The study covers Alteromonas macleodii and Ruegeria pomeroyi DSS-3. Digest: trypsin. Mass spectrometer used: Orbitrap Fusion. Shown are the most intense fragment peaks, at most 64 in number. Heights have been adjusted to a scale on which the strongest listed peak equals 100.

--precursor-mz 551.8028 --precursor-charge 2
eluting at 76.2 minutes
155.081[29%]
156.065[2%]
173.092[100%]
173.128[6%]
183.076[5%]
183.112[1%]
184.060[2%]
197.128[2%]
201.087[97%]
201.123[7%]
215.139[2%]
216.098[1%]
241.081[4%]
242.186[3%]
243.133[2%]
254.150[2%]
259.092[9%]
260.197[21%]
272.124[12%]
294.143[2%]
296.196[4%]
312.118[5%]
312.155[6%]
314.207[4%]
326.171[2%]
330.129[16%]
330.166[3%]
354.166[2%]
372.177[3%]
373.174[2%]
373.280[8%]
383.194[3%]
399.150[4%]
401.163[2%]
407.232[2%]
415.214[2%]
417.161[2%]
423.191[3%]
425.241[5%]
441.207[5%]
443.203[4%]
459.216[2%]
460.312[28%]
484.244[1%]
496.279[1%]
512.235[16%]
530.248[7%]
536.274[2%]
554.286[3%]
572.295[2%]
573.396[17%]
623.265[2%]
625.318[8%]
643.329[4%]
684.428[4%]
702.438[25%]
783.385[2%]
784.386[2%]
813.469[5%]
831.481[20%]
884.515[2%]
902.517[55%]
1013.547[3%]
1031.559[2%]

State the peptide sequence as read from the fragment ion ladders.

The precursor sits at m/z 551.8028 with charge 2+, so the neutral mass is 1101.591 Da.

y series, C-terminal end first, starting from the mass of water plus a proton (19.018):
y2 260.197: +241.179 = tentatively K + L/I, order unknown
y3 373.280: +113.083 = L/I
y4 460.312: +87.032 = S
y5 573.396: +113.084 = L/I
y6 702.438: +129.042 = E
y7 831.481: +129.043 = E
y8 902.517: +71.036 = A
y9 1031.559: +129.042 = E
MH+ minus the last y ion: 71.04 = A

b ions in order from the N-terminus, measured from a proton (1.007):
b2 201.087: +200.080 = tentatively A + E, order unknown
b3 272.124: +71.037 = A
b4 401.163: +129.039 = E

That gives AEAEELSL{241.179}; these steps do not settle the rest. Any L could be I.

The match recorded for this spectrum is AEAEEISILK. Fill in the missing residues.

241.179 Da is LK, whose residues add up to 241.179.
The whole peptide comes to 1101.592 Da, against 1101.591 measured.

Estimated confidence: firm
Labelled peaks: 260.197 (y2), 373.280 (y3), 460.312 (y4), 573.396 (y5), 702.438 (y6), 831.481 (y7), 902.517 (y8), 1031.559 (y9), 201.087 (b2), 272.124 (b3), 401.163 (b4), 242.186 (y2-H2O), 684.428 (y6-H2O), 813.469 (y7-H2O), 884.515 (y8-H2O), 1013.547 (y9-H2O), 183.076 (b2-H2O), 173.092 (a2), 373.174 (a4), 173.128 (internal IS-CO), 183.112 (internal IS-H2O), 201.123 (internal IS), 215.139 (internal EI-CO), 241.081 (internal EE-H2O), 243.133 (internal EI), 259.092 (internal EE), 296.196 (internal ISI-H2O), 312.118 (internal EAE-H2O), 312.155 (internal EIS-H2O), 314.207 (internal ISI), 330.129 (internal EAE), 330.166 (internal EIS), 354.166 (internal EEI-H2O), 372.177 (internal EEI)